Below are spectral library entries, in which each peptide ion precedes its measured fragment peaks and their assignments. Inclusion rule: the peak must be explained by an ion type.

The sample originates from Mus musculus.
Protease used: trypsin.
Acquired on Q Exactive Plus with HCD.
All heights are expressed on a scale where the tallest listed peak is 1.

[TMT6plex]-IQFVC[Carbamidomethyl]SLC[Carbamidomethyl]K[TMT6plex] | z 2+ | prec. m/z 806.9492
> 120.0806; 0.118 "immonium F"
> 230.1693; 1.000 "tag ion"
> 315.2581; 0.194 "a1"
> 343.2530; 0.239 "b1"
> 376.2742; 0.156 "y1"
> 471.3112; 0.203 "b2"
> 536.3044; 0.072 "y2"
> 590.3828; 0.048 "a3"
> 618.3792; 0.091 "b3"
> 649.3879; 0.039 "y3"
> 717.4467; 0.054 "b4"
> 736.4206; 0.050 "y4"
> 877.4756; 0.035 "b5"
> 896.4438; 0.062 "y5"
> 897.4499; 0.064 "y5 M+1"
Confidence: very strong